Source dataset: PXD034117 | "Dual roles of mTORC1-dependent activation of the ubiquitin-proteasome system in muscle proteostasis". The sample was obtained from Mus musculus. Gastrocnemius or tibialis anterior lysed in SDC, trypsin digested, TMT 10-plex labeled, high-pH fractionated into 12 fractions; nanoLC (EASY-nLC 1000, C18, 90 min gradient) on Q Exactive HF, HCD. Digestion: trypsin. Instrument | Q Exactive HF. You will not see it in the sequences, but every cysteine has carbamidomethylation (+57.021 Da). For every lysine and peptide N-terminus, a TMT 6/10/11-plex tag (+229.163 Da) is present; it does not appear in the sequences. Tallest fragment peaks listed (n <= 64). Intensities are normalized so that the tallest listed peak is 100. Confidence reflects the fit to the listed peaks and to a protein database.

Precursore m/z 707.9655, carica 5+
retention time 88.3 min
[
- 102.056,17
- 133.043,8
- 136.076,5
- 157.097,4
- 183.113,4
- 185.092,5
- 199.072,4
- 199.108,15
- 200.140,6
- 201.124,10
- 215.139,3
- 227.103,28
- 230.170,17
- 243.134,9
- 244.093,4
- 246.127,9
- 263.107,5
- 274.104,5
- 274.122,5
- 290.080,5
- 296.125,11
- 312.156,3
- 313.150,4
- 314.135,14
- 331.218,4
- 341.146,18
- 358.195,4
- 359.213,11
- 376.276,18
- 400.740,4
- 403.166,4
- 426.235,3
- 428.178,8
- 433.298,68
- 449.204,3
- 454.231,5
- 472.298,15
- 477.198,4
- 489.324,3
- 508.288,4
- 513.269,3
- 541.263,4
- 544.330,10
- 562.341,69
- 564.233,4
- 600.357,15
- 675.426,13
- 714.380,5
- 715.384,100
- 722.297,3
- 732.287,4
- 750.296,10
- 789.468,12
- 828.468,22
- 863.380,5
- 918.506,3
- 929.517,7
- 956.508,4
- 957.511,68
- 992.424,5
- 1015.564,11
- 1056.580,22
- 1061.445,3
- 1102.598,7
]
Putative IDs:
1. ELQDIEVPESYSGELECIISPENIEGK - 0.99
PTMs: only the fixed ones | Elemental formula: C148[13C]8H249N33[15N]2O55S | Precursor mass error: +6.2 ppm | Organism: Mus musculus | Neutral mass: 3534.791 Da | Order not fixed by the main ion series: P8-I19
Assignments: 376.276 (y1+), 433.298 (y2+), 562.341 (y3+), 675.426 (y4+), 789.468 (y5+), 918.506 (y6+), 1015.564 (y7+), 508.288 (y7++), 1102.598 (y8+), 359.213 (b1+), 472.298 (b2+), 600.357 (b3+), 715.384 (b4+), 828.468 (b5+), 957.511 (b6+), 1056.580 (b7+), 544.330 (y3-H2O+), 331.218 (a1+), 929.517 (a6+), 157.097 (internal SP-CO), 183.113 (internal IS-H2O), 185.092 (internal SP), 199.108 (internal PE-CO), 201.124 (internal IS), 215.139 (internal IE-CO), 227.103 (internal PE), 243.134 (internal IE), 244.093 (internal QD), 246.127 (internal CI-CO), 274.104 (internal SGE), 274.122 (internal CI), 290.080 (internal EC), 296.125 (internal PES-H2O), 314.135 (internal PES), 341.146 (internal PEN), 403.166 (internal LEC), 428.178 (internal SPEN), 454.231 (internal PENI), 477.198 (internal PESY), 564.233 (internal PESYS), 102.056 (imm. E), 133.043 (imm. C(cam)), 136.076 (imm. Y), 230.170 (cleaved tag)